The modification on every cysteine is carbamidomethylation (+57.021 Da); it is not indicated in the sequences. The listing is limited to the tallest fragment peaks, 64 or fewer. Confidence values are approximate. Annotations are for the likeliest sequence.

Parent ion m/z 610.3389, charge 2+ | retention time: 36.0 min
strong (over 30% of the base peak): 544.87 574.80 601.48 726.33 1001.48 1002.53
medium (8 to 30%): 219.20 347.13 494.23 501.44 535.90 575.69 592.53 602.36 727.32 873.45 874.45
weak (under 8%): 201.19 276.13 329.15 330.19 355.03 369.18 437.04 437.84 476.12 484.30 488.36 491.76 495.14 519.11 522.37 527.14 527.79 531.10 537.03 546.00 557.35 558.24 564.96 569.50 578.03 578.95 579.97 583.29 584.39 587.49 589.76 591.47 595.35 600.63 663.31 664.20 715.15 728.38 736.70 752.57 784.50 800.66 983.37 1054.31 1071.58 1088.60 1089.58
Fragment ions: 219.20 y(2); 347.13 y(3); 494.23 y(4); 369.18 b(3); 484.30 b(4); 726.33 b(6); 873.45 b(7); 1001.48 b(8); 501.44 b(8)(2+); 1088.60 b(9); 544.87 b(9)(2+); 201.19 y(2)-H2O; 329.15 y(3)-H2O; 595.35 b(5)-H2O; 1071.58 b(9)-NH3; 535.90 b(9)-H2O(2+); 601.48 prec-H2O(2+); 495.14 y(4)+i; 727.32 b(6)+i; 874.45 b(7)+i; 1002.53 b(8)+i; 1089.58 b(9)+i
Match: RVLDELFQSI 99%
Mods: none; Calculated monoisotopic mass: 1218.6608 Da; Precursor error: +2.0 ppm; Matched intensity: 68%; Cleavages seen: 6 of 9; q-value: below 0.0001; Measured neutral mass: 1218.663 Da; Order not fixed by the main ion series: R1-L3, E5-L6

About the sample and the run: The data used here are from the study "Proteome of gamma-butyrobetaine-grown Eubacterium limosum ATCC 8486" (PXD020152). The sample derives from Eubacterium limosum. Sample conditions: strain: ATCC 8486; genome: CP019962.1; material: cells; treatment: gamma-butyrobetaine as growth substrate; dose: 50 mM; medium: defined anaerobic low salt medium. Protease used: trypsin. The measurements were made on Orbitrap Fusion. Fragments were measured at unit resolution, so match them within 0.5 m/z.